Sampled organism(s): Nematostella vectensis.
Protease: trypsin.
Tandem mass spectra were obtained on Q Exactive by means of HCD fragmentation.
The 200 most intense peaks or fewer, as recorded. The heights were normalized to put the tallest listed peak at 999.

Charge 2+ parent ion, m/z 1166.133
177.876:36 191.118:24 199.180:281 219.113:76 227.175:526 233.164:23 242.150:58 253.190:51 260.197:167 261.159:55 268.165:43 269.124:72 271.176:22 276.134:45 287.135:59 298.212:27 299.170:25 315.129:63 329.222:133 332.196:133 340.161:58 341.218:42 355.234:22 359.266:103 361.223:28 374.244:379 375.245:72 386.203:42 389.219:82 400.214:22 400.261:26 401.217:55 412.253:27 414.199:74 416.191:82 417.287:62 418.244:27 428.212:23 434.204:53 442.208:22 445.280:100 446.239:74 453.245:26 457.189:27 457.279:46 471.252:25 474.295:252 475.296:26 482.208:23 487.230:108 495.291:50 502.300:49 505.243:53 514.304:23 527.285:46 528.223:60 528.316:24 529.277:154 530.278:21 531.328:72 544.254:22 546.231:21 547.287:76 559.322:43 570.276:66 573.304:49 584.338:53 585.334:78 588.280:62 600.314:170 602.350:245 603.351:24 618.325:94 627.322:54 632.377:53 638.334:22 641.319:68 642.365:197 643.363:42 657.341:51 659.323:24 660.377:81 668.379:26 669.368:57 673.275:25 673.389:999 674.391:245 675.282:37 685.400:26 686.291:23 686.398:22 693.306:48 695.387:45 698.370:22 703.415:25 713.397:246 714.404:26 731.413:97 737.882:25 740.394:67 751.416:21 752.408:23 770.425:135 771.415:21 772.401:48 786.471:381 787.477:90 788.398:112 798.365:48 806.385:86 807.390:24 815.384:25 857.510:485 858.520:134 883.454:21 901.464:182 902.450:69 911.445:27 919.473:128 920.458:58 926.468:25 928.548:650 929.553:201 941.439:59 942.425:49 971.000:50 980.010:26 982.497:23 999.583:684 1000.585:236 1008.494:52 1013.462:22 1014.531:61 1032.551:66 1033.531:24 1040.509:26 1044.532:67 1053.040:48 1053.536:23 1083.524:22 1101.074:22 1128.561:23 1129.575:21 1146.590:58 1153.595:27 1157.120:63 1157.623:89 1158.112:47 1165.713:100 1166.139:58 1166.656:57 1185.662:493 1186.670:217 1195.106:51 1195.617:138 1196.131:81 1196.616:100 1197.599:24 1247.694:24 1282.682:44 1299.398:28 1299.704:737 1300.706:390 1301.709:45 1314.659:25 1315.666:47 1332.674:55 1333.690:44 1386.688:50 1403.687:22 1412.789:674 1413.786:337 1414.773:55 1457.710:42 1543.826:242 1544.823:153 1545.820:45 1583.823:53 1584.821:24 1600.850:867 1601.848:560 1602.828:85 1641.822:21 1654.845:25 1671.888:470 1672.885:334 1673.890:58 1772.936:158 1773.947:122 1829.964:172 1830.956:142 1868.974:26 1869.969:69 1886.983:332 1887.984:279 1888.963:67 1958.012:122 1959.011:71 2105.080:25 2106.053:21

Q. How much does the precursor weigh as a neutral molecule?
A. 2330.251 Da, obtained as 2 × (m/z − 1.00728).

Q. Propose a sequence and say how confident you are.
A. ILFAGGTAGMLNWAAAIAQDVLK (prob. 0.99)

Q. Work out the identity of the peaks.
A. 260.197 is y2 +LK, 359.266 is y3 +V, 474.295 is y4 +D, 602.350 is y5 +Q, 673.389 is y6 +A, 786.471 is y7 +I, 857.510 is y8 +A, 928.548 is y9 +A, 999.583 is y10 +A, 1185.662 is y11 +W, 1299.704 is y12 +N, 1412.789 is y13 +L, 1543.826 is y14 +M, 1600.850 is y15 +G, 1671.888 is y16 +A, 1772.936 is y17 +T, 1829.964 is y18 +G, 1886.983 is y19 +G, 1958.012 is y20 +A, 2105.080 is y21 +F, 1053.040 is y21^2, 227.175 is b2 +IL, 374.244 is b3 +F, 445.280 is b4 +A, 502.300 is b5 +G, 559.322 is b6 +G, 660.377 is b7 +T, 731.413 is b8 +A, 919.473 is b10 +GM, 1032.551 is b11 +L, 1146.590 is b12 +N, 1332.674 is b13 +W, 584.338 is y5-H2O, 1282.682 is y12-NH3, 1583.823 is y15-NH3, 1868.974 is y19-H2O, 1869.969 is y19-NH3, 971.000 is y20-NH3^2, 1044.532 is y21-NH3^2, 1101.074 is y22-NH3^2, 642.365 is b7-H2O, 713.397 is b8-H2O, 770.425 is b9-H2O, 901.464 is b10-H2O, 1314.659 is b13-H2O, 1386.688 is b14-NH3, 1457.710 is b15-NH3, 199.180 is a2, 417.287 is a4, 531.328 is a6, 632.377 is a7, 703.415 is a8, 1157.120 is prec-H2O^2, 191.118 is FA-CO internal, 219.113 is FA internal, 233.164 is LF-CO internal, 261.159 is LF internal, 276.134 is FAG internal, 287.135 is AGGT internal, 315.129 is AQD internal, 332.196 is LFA internal, 389.219 is LFAG internal, 414.199 is AQDV internal, 428.212 is IAQD internal, 375.245 is b3 M+1, 475.296 is y4 M+1, 603.351 is y5 M+1, 674.391 is y6 M+1, 714.404 is b8-H2O M+1, 787.477 is y7 M+1, 858.520 is y8 M+1, 929.553 is y9 M+1, 1000.585 is y10 M+1, 1053.536 is y21^2 M+1, 1157.623 is prec-H2O^2 M+1, 1186.670 is y11 M+1, 1300.706 is y12 M+1, 1301.709 is y12 M+2, 1413.786 is y13 M+1, 1544.823 is y14 M+1, 1545.820 is y14 M+2, 1584.821 is y15-NH3 M+1, 1601.848 is y15 M+1, 1672.885 is y16 M+1, 1673.890 is y16 M+2, 1773.947 is y17 M+1, 1830.956 is y18 M+1, 1887.984 is y19 M+1, 1959.011 is y20 M+1

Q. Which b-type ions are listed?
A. b2, b3, b4, b5, b6, b7, b8, b10, b11, b12 and b13.

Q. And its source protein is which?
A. Mitochondrial carnitine/acylcarnitine carrier protein (NEMVEDRAFT_v1g242628, A7S3K4), residues 229 to 251.

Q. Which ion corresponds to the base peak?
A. That's y6 at m/z 673.389, in other words the last 6 residues (AQDVLK), charge 1+.

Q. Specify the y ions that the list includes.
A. y2, y3, y4, y5, y6, y7, y8, y9, y10, y11, y12, y13, y14, y15, y16, y17, y18, y19, y20 and y21.